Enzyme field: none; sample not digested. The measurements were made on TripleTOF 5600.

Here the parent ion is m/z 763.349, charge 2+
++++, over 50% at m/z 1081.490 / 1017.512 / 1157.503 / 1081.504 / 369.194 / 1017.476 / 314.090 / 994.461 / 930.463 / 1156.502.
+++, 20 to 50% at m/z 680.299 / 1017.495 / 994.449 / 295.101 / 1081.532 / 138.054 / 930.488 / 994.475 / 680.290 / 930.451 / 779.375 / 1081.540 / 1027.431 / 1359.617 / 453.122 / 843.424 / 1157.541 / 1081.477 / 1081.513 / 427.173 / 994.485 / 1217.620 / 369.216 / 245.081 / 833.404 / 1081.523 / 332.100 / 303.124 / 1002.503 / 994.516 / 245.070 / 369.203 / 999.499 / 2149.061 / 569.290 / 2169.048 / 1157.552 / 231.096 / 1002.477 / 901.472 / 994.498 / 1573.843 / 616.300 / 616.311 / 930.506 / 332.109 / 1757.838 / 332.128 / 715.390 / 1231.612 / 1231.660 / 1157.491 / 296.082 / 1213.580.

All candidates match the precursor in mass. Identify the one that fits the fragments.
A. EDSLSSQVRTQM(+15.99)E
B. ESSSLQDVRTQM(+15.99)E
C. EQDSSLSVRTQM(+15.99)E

A (EDSLSSQVRTQM(+15.99)E).

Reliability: 99%
Ions assigned:
  1081.490 y9
  314.090 b3-H2O
  994.461 y8
  930.463 y8-CH4SO
  680.299 y5
  1017.495 y9-CH4SO
  295.101 y2
  779.375 y6
  843.424 y7-CH4SO
  427.173 b4-H2O
  1217.620 y11-CH4SO
  245.081 b2
  231.096 y2-CH4SO
  1002.477 b9
  616.300 b11^2
  332.109 b3
  1231.612 b11
  1213.580 b11-H2O